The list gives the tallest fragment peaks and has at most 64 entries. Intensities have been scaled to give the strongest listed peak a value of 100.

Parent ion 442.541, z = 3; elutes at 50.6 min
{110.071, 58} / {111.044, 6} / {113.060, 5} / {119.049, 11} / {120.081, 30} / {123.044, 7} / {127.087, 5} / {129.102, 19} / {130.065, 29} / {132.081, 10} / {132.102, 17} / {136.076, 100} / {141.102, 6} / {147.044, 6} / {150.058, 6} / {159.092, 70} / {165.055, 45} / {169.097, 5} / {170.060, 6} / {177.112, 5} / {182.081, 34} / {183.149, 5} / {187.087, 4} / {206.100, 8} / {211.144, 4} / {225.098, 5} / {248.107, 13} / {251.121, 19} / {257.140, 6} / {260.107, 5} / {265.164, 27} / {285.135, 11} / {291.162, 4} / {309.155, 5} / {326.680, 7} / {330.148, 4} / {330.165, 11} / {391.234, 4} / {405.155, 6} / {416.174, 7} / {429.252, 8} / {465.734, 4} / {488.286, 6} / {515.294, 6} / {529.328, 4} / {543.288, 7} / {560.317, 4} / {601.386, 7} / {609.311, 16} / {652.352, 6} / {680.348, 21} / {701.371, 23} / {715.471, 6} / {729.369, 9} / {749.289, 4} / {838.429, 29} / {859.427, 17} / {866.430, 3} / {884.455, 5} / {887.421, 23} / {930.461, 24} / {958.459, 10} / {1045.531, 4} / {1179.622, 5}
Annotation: y1 (182.081), b3 (416.174), b7 (887.421), b8 (958.459), a2 (251.121), a7 (859.427), a8 (930.461), imm(H) (110.071), imm(F) (120.081), imm(Y) (136.076), imm(W) (159.092)
Interpretation: MFHSVREAWY - 0.90
Chemical formula: C62H84N16O15S
Theoretical neutral mass: 1324.6023 Da
Intensity explained: 44%
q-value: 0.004
Taxon: Homo sapiens
Measured neutral mass: 1324.601 Da
Order not fixed by the main ion series: M1-H3, S4-E7

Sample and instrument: Species: Homo sapiens. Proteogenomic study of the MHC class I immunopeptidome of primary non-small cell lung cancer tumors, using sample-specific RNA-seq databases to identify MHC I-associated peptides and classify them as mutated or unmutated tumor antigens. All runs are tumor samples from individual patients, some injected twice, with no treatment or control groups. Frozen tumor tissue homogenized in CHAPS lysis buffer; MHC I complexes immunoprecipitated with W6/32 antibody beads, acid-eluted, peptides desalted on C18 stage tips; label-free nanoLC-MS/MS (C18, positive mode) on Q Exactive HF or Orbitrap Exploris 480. Sample conditions: material: lung tumor tissue; clinical group: non-small cell lung carcinoma; extract: MHC class I immunoprecipitation (W6/32), eluted peptides. There was no protease digestion in this experiment.